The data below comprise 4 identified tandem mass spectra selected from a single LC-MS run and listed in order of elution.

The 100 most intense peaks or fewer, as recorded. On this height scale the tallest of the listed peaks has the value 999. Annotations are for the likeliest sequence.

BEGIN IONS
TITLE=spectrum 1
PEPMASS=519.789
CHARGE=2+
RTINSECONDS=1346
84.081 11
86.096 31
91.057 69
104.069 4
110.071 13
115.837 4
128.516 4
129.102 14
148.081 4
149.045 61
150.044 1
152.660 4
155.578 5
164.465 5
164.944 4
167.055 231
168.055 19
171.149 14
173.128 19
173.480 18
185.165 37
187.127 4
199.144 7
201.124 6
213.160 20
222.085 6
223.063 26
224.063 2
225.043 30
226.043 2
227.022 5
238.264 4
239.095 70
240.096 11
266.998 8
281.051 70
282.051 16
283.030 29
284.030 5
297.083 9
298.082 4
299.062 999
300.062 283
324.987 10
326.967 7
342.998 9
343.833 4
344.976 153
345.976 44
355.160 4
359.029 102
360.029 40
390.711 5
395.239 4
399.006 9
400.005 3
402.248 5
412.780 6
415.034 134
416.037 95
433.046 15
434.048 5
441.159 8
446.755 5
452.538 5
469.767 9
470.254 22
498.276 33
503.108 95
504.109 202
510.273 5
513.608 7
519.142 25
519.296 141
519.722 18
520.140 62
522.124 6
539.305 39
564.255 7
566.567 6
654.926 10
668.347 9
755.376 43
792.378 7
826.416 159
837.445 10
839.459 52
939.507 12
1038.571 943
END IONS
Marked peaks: y4 at 402.248; y5 +H at 539.305; y6 +E at 668.347; y7 +S at 755.376; y8 +A at 826.416; y9 +L at 939.507; y9^2 at 470.254; b2 +VL at 213.160; b8^2 at 446.755; a2 at 185.165; precursor at 1038.571; immonium L/I at 86.096; immonium H at 110.071
Likeliest peptide: VLASEHRVAG 0.90
Order not fixed by the main ion series: R7-V8, A9-G10

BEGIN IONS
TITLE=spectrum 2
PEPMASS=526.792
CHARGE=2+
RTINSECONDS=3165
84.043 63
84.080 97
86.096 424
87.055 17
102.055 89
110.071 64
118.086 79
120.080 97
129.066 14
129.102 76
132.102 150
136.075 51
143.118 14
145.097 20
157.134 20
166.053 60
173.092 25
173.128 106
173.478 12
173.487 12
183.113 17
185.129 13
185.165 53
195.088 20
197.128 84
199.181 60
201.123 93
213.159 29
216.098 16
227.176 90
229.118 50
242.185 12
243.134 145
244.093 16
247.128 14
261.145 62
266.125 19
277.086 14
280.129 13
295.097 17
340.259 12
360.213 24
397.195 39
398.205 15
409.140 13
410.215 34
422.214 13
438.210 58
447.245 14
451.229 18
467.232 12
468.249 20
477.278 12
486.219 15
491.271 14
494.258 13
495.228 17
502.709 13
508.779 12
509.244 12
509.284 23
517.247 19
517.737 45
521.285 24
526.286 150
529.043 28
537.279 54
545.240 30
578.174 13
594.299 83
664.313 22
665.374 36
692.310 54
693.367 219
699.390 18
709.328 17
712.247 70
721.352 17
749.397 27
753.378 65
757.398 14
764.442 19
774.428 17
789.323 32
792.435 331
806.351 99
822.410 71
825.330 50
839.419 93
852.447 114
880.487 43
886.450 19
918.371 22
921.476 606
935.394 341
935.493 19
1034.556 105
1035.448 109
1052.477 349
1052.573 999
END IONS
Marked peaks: y1 +I at 132.102; y2 +E at 261.145; y3 +V at 360.213; y9 at 880.487; y10^2 +T at 491.271; b2 +AT at 173.092; b5 +AGH at 438.210; b6 +V at 537.279; b7 +G at 594.299; b8 +V at 693.367; b9 +V at 792.435; b10 +E at 921.476; y2-H2O at 243.134; b9-H2O at 774.428; a2 at 145.097; a5 at 410.215; a6 at 509.284; a8 at 665.374; a9 at 764.442; precursor at 1052.573; int(AGH) at 266.125; immonium E-H2O at 84.043; immonium L/I at 86.096; immonium E at 102.055; immonium H at 110.071
Likeliest peptide: ATAGHVGVVEI 0.98
Order not fixed by the main ion series: A3-H5
Looks chimeric with: LLISSENEM[Oxidation], 2+, precursor 526.25. Ions: y1 at 166.053; b2 at 227.176; y2 at 295.097; b3 at 340.259; y3 at 409.140; y6 at 712.247; y7 at 825.330; b8 at 886.450

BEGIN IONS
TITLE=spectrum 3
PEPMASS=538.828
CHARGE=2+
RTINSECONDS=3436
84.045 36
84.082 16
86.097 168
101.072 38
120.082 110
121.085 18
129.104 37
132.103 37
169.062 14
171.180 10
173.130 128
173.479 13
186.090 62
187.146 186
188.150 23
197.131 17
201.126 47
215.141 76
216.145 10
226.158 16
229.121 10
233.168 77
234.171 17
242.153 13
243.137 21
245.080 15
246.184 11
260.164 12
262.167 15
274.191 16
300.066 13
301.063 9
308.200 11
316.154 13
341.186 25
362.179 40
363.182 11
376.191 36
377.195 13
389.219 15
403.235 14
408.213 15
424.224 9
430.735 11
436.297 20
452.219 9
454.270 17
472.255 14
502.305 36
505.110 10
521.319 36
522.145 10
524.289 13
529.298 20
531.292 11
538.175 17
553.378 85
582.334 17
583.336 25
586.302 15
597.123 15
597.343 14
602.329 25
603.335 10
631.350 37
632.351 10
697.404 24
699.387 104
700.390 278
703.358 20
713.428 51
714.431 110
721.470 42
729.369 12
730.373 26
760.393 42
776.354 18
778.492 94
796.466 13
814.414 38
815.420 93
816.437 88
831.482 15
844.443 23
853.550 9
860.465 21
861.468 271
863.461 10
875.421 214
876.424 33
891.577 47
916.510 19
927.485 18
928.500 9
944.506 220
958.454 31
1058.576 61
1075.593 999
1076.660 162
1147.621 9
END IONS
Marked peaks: y2 +KV at 246.184; y5 +PPL at 553.378; y7 +PA at 721.470; y8 +G at 778.492; y9 +I at 891.577; b2 +GQ at 186.090; b6 at 524.289; b9 +PPL at 831.482; b2-NH3 at 169.062; b8-H2O at 700.390; precursor at 1076.660; immonium Q-NH3 at 84.045; immonium K-NH3 at 84.082; immonium L/I at 86.097; immonium Q at 101.072
Likeliest peptide: GQIGPAPPLKV 0.90
Order not fixed by the main ion series: G1-Q2, P5-A6, P7-L9, K10-V11

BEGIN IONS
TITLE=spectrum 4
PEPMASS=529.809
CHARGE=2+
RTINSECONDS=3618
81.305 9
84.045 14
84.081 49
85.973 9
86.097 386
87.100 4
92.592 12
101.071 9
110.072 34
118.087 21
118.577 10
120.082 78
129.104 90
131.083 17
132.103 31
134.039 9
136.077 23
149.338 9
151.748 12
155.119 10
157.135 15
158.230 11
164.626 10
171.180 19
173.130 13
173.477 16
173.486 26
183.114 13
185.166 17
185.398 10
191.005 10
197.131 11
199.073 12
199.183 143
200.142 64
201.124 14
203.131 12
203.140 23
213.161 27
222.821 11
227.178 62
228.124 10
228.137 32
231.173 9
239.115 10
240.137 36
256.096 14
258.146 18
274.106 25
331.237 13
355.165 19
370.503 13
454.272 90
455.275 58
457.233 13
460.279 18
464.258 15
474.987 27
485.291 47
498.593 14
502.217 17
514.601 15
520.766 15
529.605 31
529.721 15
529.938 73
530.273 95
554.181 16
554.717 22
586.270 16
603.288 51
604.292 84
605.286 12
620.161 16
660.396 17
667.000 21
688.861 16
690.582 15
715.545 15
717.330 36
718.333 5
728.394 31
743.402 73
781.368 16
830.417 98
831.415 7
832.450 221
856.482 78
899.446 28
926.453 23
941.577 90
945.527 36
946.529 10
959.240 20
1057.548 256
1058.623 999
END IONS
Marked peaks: y2 +IA at 203.140; y3 +K at 331.237; y4 +E at 460.279; y6 +TV at 660.396; y8 +GD at 832.450; y9 +L at 945.527; b2 +LL at 227.178; b7 at 728.394; b8 +K at 856.482; b9^2 +I at 485.291; y9-H2O^2 at 464.258; a2 at 199.183; precursor at 1058.623; int(GDT-H2O) at 256.096; int(GDT) at 274.106; immonium E-H2O at 84.045; immonium K-NH3 at 84.081; immonium L/I at 86.097; immonium L/I isotope at 87.100; y9 isotope at 946.529
Likeliest peptide: LLGDTVEKIA 0.95
Order not fixed by the main ion series: G3-D4, T5-V6

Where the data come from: Taxonomy: Homo sapiens. Sample conditions: run type: fraction series; strain: SK-N-MC expressing HLA-A*02:01; material: cells; health: Ewing sarcoma; treatment: untreated; extract: HLA class I peptides (bb7.2 immunoprecipitation); fraction: 9. These peptides were analyzed without prior protease digestion. The experiment used Orbitrap Fusion as its mass spectrometer.